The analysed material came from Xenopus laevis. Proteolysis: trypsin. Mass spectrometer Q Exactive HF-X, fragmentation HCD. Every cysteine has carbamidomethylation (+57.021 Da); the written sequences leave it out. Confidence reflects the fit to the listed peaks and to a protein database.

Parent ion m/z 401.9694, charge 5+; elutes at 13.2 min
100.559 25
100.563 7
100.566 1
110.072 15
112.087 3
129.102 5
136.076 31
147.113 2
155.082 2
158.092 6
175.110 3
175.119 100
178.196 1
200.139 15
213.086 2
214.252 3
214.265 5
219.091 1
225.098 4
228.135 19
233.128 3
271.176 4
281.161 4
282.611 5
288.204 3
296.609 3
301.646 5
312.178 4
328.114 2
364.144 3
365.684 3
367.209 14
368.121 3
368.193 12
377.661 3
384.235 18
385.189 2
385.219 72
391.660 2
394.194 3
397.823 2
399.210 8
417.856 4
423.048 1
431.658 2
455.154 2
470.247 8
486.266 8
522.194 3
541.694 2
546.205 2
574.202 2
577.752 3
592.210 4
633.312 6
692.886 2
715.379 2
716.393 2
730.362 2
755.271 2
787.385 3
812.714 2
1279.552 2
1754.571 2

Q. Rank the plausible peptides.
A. DDHSHYPDDHGPYASHR (0.99)

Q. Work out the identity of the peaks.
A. 175.119: y1+, 312.178: y2+, 399.210: y3+, 470.247: y4+, 633.312: y5+, 730.362: y6+, 365.684: y6++, 787.385: y7+, 394.194: y7++, 577.752: y10++, 417.856: y11+++, 368.121: b3+, 455.154: b4+, 592.210: b5+, 296.609: b5++, 755.271: b6+, 541.694: b9++, 158.092: y1-NH3+, 385.189: y7-H2O++, 574.202: b5-H2O+, 155.082: int GP, 213.086: int PD, 225.098: int HS, 328.114: int PDD, 522.194: int PDDHG, 110.072: imm H, 112.087: imm R-NH3, 136.076: imm Y

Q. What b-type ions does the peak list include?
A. b3, b4, b5, b6 and b9.

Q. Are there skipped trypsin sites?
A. Zero missed sites.

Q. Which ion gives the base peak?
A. m/z 175.119 corresponds to y1+, i.e. the last residue (R), charge 1+.

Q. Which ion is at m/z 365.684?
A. m/z: 365.684 | Ion: y6++ | Description: the last 6 residues (PYASHR), charge 2+